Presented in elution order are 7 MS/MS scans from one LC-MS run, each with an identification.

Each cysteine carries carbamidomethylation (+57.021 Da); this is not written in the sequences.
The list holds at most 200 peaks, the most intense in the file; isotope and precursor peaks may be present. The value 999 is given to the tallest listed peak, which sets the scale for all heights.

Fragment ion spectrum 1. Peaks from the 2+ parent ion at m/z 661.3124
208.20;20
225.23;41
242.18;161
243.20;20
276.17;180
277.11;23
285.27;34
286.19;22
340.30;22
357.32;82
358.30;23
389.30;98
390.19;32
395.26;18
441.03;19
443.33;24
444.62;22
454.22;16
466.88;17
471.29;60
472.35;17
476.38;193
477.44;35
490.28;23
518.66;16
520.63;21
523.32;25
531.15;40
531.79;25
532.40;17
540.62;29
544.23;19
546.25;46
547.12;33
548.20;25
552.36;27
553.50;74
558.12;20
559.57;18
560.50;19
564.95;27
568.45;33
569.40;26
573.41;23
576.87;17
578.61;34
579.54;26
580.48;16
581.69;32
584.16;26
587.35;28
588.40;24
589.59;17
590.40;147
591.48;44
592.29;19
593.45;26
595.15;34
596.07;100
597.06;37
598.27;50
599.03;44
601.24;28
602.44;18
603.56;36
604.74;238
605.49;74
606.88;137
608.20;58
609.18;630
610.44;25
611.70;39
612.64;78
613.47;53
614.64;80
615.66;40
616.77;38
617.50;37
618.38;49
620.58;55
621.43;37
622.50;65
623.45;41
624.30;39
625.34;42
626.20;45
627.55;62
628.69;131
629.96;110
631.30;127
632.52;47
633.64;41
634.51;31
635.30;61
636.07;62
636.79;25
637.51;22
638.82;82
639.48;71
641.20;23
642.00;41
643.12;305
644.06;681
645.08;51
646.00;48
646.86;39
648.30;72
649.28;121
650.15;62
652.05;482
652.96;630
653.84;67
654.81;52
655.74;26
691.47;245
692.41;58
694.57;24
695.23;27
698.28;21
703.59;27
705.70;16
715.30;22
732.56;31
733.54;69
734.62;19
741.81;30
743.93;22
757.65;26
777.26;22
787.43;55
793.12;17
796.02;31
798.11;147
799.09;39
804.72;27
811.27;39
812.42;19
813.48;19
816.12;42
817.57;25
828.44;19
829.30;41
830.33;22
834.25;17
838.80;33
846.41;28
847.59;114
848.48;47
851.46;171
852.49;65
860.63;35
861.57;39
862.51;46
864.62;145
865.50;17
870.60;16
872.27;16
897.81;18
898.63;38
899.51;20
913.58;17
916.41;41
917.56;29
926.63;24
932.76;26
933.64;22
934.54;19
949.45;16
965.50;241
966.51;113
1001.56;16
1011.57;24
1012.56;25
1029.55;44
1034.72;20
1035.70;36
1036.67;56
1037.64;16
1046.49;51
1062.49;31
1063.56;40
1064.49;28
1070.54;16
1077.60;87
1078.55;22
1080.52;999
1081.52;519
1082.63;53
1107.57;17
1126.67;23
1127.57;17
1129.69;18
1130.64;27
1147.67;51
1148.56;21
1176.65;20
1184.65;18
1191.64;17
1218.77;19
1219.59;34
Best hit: LQDNCTNSITR
Estimated confidence: very high
Ions assigned:
- b2-NH3, 225.23
- b2, 242.18
- y2, 276.17
- b3, 357.32
- b3 isotope, 358.30
- y3, 389.30
- y3 isotope, 390.19
- b4, 471.29
- b4 isotope, 472.35
- y4, 476.38
- y4 isotope, 477.44
- y5, 590.40
- y5 isotope, 591.48
- y10²⁺, 604.74
- b5, 631.30
- parent-H2O²⁺, 652.05
- y6, 691.47
- y6 isotope, 692.41
- b6-NH3, 715.30
- b7, 846.41
- y7, 851.46
- y7 isotope, 852.49
- b8-NH3, 916.41
- b8-NH3 isotope, 917.56
- y8, 965.50
- y8 isotope, 966.51
- b9, 1046.49
- y9-H2O, 1062.49
- y9, 1080.52
- y9 isotope, 1081.52

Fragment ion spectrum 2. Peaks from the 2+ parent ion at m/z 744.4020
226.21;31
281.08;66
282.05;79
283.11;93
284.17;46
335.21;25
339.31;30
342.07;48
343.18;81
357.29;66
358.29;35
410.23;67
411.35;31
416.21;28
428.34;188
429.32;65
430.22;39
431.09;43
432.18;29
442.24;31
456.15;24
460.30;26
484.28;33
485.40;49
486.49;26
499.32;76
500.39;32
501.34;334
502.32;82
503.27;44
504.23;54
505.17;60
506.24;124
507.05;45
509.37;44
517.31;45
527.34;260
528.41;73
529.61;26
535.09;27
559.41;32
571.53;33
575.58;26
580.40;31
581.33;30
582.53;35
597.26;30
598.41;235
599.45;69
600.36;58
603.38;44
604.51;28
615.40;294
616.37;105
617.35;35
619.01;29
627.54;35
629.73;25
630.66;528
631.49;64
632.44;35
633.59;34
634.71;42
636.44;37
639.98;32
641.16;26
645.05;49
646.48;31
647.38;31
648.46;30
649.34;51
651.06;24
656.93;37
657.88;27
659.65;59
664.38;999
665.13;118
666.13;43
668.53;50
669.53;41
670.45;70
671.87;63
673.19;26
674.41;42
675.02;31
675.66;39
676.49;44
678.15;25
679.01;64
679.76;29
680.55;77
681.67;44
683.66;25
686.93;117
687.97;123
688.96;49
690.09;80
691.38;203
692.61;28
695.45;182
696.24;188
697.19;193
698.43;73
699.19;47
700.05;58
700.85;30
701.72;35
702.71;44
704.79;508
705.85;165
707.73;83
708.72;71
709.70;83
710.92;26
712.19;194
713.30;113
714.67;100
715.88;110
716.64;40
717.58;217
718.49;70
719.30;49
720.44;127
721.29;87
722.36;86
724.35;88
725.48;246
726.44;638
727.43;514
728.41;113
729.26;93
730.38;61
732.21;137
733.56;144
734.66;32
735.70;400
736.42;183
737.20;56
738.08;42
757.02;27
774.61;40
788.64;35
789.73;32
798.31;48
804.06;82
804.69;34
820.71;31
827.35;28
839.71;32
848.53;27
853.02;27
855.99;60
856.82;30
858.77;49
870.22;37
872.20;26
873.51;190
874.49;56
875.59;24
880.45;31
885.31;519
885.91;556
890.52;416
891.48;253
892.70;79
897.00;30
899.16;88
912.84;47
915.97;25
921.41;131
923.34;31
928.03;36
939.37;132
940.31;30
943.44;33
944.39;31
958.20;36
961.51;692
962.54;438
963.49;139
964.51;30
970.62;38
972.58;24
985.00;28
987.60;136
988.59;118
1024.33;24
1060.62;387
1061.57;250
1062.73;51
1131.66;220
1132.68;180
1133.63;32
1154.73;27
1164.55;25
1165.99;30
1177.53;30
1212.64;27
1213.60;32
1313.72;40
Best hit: IDKAVAFQNPQTR
Estimated confidence: very high
Ions assigned:
- b3-H2O, 339.31
- b3, 357.29
- b4, 428.34
- b4 isotope, 429.32
- y4, 501.34
- y4 isotope, 502.32
- b5-H2O, 509.37
- b5, 527.34
- b5 isotope, 528.41
- b6-H2O, 580.40
- b6, 598.41
- b6 isotope, 599.45
- y5, 615.40
- y5 isotope, 616.37
- y11²⁺, 630.66
- y12²⁺, 687.97
- y6-NH3, 726.44
- parent-H2O²⁺, 735.70
- b8, 873.51
- b8 isotope, 874.49
- y7, 890.52
- y7 isotope, 891.48
- y8, 961.51
- y8 isotope, 962.54
- b9, 987.60
- y9, 1060.62
- y9 isotope, 1061.57
- y10, 1131.66
- y10 isotope, 1132.68
- b11, 1212.64
- b12, 1313.72

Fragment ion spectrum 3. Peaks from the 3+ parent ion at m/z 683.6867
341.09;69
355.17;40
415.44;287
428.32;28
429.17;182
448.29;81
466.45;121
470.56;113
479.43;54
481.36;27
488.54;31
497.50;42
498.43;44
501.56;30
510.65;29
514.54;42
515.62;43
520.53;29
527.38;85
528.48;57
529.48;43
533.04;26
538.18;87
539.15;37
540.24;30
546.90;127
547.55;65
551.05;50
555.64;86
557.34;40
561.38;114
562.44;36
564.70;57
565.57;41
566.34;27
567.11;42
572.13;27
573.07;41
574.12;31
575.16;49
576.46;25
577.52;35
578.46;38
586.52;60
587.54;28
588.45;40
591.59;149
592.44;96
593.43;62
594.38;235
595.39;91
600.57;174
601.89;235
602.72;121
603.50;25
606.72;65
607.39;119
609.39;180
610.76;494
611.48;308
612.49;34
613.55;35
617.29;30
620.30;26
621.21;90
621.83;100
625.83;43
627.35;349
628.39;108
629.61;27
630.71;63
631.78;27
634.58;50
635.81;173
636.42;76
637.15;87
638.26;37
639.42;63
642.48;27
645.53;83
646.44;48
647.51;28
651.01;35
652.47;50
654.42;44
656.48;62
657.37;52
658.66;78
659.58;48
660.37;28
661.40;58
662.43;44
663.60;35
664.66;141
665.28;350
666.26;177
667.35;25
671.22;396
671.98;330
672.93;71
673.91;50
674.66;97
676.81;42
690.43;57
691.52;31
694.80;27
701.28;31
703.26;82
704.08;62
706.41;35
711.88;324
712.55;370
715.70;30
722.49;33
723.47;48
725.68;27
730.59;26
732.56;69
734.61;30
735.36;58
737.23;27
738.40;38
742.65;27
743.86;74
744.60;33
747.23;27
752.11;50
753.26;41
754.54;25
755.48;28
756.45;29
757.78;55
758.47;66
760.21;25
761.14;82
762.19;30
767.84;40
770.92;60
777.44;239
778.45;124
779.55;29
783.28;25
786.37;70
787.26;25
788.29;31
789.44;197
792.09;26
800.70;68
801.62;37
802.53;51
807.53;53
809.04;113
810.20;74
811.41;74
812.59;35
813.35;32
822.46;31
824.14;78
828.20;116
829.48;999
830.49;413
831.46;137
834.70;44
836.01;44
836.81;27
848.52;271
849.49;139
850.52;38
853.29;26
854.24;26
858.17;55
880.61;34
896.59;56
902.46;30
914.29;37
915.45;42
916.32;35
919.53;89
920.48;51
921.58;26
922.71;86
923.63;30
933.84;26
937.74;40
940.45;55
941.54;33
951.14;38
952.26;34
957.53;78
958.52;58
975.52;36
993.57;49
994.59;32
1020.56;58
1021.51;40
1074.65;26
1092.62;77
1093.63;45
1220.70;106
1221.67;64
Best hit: EKGPSQPPTAVQPSGPVNMK
Estimated confidence: high
Ions assigned:
- y8²⁺, 415.44
- b11²⁺, 546.90
- b12-H2O²⁺, 601.89
- b6-H2O, 609.39
- b12²⁺, 610.76
- b6, 627.35
- b6 isotope, 628.39
- y6, 645.53
- y14²⁺, 711.88
- y8 or b17²⁺, 829.48
- b10, 993.57
- b10 isotope, 994.59
- b11, 1092.62
- b11 isotope, 1093.63
- b12, 1220.70
- b12 isotope, 1221.67

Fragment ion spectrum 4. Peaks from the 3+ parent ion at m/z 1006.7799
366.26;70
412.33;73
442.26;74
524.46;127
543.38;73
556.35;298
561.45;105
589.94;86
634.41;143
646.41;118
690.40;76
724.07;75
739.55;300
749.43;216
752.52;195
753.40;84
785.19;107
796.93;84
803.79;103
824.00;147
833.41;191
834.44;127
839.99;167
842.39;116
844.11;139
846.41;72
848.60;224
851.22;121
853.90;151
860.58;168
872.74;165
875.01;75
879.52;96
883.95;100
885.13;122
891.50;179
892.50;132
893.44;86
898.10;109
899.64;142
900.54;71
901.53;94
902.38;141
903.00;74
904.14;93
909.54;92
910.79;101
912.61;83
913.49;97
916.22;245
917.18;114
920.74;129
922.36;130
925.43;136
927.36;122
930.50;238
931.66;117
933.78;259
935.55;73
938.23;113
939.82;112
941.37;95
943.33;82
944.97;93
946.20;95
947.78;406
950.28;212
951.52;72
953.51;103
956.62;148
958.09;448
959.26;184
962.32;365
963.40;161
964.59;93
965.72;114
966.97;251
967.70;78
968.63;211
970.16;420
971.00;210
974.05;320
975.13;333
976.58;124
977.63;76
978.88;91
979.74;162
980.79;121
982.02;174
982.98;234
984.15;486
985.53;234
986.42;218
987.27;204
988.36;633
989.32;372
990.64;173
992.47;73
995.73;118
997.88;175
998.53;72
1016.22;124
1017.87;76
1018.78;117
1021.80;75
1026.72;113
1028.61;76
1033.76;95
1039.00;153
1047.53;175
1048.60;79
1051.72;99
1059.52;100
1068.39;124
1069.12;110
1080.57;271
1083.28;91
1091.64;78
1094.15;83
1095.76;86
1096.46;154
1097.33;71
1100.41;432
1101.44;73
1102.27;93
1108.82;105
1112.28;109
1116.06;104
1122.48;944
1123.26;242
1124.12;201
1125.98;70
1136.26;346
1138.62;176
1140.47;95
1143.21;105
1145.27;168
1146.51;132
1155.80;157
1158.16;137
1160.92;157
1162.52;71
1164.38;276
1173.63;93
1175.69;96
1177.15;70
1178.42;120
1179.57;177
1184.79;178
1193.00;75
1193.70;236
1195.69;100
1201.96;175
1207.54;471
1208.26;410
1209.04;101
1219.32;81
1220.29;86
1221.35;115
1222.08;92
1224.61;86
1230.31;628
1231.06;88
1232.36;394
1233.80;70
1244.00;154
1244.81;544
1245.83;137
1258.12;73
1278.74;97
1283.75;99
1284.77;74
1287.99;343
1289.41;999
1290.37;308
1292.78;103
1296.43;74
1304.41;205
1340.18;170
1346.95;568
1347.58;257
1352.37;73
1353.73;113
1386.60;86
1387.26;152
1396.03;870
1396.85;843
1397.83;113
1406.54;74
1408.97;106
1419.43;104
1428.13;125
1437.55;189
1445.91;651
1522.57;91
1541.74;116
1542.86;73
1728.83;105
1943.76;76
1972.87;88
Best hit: KVVDYSQFQESDDADEDYGRDSGPPAK
Estimated confidence: very high
Ions assigned:
- y4, 412.33
- b4, 442.26
- y6, 556.35
- y14²⁺, 739.55
- y15²⁺, 796.93
- y17²⁺ or y24³⁺, 898.10
- y18²⁺, 962.32
- b8, 967.70
- y19²⁺, 1026.72
- y10, 1047.53
- y10 isotope, 1048.60
- b19²⁺, 1096.46
- y20²⁺, 1100.41
- y11, 1162.52
- y22²⁺, 1207.54
- b10, 1224.61
- b21²⁺, 1232.36
- y23²⁺, 1289.41
- y24²⁺, 1346.95
- y25²⁺, 1396.03
- y13, 1406.54
- y26²⁺, 1445.91
- b13, 1541.74
- b13 isotope, 1542.86

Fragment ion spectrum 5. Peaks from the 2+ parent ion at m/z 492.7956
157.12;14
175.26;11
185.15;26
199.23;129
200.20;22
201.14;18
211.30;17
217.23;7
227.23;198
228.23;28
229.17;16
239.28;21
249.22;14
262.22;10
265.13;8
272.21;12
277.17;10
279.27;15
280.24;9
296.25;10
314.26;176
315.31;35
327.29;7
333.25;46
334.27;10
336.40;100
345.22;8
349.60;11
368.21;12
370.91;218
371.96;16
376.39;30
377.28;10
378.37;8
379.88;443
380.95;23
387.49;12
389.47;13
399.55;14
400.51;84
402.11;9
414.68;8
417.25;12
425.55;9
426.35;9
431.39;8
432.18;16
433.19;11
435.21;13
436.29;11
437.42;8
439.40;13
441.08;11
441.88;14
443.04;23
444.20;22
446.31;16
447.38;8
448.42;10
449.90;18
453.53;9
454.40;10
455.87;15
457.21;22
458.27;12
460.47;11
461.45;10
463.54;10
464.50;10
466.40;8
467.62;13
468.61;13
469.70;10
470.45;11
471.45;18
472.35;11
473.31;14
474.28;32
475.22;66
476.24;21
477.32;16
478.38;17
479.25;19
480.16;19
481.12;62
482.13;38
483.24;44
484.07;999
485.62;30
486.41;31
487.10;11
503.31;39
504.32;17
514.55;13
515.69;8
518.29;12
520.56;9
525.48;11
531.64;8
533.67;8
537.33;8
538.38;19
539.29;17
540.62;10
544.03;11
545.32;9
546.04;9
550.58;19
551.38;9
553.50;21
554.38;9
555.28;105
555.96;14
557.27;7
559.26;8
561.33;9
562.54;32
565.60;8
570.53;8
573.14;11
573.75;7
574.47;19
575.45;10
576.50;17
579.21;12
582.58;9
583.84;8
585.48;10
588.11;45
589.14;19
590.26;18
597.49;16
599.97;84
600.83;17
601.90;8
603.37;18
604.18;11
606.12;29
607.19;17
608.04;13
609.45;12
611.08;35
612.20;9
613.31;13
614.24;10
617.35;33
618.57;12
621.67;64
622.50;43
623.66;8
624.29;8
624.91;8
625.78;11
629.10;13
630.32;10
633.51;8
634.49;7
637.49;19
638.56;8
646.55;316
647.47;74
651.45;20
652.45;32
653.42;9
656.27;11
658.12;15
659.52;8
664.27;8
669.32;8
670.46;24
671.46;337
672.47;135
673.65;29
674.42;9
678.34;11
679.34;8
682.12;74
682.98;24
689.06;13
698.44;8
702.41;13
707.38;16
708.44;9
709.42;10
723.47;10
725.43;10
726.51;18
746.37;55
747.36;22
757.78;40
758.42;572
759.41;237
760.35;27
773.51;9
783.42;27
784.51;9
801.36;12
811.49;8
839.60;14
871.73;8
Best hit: LLSPAGLASR
Estimated confidence: very high
Ions assigned:
- a2, 199.23
- b2, 227.23
- b3, 314.26
- y3, 333.25
- y7²⁺, 336.40
- y8-H2O²⁺, 370.91
- y8²⁺, 379.88
- parent-H2O²⁺, 484.07
- y5-NH3, 486.41
- y5, 503.31
- y5 isotope, 504.32
- b7, 652.45
- b7 isotope, 653.42
- y7, 671.46
- y7 isotope, 672.47
- y8, 758.42
- y8 isotope, 759.41

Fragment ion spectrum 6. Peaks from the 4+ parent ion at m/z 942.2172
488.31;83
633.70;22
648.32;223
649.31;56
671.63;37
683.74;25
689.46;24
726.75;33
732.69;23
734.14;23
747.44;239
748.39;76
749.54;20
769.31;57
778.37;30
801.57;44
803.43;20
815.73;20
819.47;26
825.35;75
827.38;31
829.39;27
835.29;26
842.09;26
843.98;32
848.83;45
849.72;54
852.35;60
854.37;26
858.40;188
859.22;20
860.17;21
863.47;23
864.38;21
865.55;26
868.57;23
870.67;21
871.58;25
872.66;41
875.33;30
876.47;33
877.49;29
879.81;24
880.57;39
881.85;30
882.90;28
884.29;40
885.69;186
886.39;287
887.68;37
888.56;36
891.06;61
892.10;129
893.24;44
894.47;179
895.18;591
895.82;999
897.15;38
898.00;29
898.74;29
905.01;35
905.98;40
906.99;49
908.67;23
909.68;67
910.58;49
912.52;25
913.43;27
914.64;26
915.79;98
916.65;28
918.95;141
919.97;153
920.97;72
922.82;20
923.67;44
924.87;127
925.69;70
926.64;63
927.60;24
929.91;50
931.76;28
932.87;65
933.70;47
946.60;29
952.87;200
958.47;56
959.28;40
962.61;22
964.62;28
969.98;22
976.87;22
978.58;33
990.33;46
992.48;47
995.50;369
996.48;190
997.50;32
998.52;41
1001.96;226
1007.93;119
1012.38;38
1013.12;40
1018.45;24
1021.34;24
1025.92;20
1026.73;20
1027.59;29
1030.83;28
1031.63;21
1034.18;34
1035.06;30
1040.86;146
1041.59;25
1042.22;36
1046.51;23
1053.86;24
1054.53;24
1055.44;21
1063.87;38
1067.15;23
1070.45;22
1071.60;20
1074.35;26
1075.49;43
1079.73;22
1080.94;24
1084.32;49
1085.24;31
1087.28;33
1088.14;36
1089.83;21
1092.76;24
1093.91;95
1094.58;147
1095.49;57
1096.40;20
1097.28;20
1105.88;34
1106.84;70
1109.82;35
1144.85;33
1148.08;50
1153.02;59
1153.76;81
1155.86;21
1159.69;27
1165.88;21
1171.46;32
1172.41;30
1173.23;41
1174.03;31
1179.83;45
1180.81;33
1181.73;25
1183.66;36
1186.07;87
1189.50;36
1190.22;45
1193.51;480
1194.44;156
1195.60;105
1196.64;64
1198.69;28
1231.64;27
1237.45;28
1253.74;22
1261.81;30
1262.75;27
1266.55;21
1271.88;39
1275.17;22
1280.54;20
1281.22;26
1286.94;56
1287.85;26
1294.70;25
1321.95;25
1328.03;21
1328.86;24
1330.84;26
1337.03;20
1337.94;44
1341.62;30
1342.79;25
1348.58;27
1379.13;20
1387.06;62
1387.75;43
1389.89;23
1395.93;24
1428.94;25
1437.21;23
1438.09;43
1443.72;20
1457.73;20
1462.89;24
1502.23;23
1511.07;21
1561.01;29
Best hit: LVLTYVKEEGEKPDFCNGHSPAVTVTFVCPSER
Estimated confidence: high
Ions assigned:
- y4, 488.31
- y5, 648.32
- y5 isotope, 649.31
- b6, 689.46
- y6, 747.44
- y6 isotope, 748.39
- y7, 894.47
- b25³⁺, 924.87
- b8, 946.60
- y8, 995.50
- y8 isotope, 996.48
- b18²⁺, 1040.86
- b29³⁺, 1093.91
- y9, 1094.58
- y9 isotope, 1095.49
- y10, 1195.60
- y10 isotope, 1196.64
- y11, 1294.70
- b12, 1389.89

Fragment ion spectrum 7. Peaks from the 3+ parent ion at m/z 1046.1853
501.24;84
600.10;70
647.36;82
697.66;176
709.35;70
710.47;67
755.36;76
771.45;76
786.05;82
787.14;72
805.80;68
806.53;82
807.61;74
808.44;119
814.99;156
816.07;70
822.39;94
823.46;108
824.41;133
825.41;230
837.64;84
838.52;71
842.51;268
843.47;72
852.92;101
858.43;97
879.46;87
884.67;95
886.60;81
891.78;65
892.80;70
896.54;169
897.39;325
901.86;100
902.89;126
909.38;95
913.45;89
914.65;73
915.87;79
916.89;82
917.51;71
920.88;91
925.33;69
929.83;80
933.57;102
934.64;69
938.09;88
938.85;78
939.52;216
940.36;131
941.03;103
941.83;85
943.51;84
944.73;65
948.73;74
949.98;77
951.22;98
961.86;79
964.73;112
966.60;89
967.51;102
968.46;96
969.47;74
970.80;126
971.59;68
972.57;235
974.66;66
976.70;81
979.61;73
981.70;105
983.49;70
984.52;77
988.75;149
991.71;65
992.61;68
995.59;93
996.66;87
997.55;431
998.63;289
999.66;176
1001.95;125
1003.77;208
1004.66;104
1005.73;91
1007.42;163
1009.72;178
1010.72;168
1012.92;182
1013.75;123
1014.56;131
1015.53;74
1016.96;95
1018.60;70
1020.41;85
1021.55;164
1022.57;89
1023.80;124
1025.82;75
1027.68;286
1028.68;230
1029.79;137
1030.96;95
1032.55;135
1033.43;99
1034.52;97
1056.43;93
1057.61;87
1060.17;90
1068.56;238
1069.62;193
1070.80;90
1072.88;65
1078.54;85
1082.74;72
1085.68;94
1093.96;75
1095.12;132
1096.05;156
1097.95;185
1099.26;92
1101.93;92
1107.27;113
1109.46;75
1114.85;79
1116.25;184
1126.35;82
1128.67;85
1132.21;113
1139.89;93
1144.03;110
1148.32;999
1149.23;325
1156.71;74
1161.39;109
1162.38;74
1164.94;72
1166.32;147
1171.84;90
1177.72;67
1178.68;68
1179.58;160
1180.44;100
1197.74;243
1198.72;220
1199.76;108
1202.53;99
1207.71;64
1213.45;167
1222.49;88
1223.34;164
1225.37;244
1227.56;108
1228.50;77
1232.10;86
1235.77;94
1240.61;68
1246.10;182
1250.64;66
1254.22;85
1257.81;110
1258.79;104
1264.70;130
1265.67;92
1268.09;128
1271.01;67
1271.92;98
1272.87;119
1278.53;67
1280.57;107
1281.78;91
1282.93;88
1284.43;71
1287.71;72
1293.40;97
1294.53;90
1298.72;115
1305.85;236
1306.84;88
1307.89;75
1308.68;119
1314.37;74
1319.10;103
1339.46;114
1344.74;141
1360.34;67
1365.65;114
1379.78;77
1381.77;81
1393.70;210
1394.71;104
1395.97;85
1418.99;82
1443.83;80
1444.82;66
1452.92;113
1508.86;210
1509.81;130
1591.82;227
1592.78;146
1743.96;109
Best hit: NSVSQNLVTINSGSNIDPVEAPEGYVAFSK
Estimated confidence: high
Ions assigned:
- y7, 771.45
- b16²⁺, 814.99
- b8, 842.51
- b8 isotope, 843.47
- b9, 943.51
- y9-H2O, 979.61
- y9, 997.55
- y9 isotope, 998.63
- y10, 1068.56
- y10 isotope, 1069.62
- y22²⁺, 1148.32
- y11-H2O, 1179.58
- y11-H2O isotope, 1180.44
- y23²⁺ or y11, 1197.74
- y24²⁺, 1254.22
- y13, 1393.70
- y13 isotope, 1394.71
- y27²⁺, 1418.99
- y14, 1508.86
- y14 isotope, 1509.81
- b17, 1743.96

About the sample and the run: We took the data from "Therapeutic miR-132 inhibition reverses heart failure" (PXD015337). The sample comes from Rattus norvegicus. Neonatal rat cardiomyocytes were transfected with pre-miR-132 or a negative control miRNA to study how miR-132 overexpression changes the membrane proteome. The proteomic data support a larger study of antimiR-132 as a heart failure therapy. Membrane protein extraction (Mem-PER kit), urea/thiourea denaturation, DTT/iodoacetamide, acetone precipitation, trypsin digestion, C18 cleanup; nanoLC 2 h gradient, Orbitrap Fusion Lumos, CID MS2 in ion trap; each sample injected twice. The sample: material: neonatal rat cardiomyocytes, membrane protein fraction. Proteins were cut into peptides with trypsin. The mass spectrometer was Orbitrap Fusion Lumos. Fragments were measured at unit resolution, so match them within 0.5 m/z.